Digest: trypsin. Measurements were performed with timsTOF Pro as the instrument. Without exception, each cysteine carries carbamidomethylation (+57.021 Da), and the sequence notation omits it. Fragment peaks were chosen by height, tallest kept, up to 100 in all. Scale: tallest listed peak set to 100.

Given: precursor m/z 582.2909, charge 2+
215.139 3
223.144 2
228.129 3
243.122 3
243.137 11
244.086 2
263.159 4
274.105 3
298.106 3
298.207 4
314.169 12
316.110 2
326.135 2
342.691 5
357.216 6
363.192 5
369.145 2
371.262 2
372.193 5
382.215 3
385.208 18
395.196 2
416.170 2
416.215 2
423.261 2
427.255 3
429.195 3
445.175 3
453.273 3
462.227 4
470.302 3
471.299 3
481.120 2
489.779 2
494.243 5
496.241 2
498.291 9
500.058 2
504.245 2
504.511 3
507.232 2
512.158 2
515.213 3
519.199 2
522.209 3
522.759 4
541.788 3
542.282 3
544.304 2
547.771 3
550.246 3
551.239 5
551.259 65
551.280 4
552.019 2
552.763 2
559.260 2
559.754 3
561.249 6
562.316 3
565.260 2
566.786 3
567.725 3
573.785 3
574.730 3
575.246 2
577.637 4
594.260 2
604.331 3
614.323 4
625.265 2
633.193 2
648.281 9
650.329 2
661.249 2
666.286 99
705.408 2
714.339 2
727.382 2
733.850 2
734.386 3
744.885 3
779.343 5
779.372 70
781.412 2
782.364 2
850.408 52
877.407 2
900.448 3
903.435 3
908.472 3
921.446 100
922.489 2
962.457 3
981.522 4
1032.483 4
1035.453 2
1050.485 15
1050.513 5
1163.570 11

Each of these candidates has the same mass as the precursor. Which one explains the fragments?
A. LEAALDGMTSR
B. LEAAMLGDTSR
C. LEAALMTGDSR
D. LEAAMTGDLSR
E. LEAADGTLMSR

Final answer: A, LEAALDGMTSR.

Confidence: secure, 99%
Peaks accounted for: 215.139 (a2), 243.137 (b2), 314.169 (b3), 363.192 (y3), 385.208 (b4), 494.243 (y4), 498.291 (b5), 551.259 (y5), 648.281 (y6-H2O), 666.286 (y6), 779.372 (y7), 850.408 (y8), 903.435 (y9-H2O), 921.446 (y9), 1032.483 (y10-H2O), 1050.485 (y10), 1163.570 (p)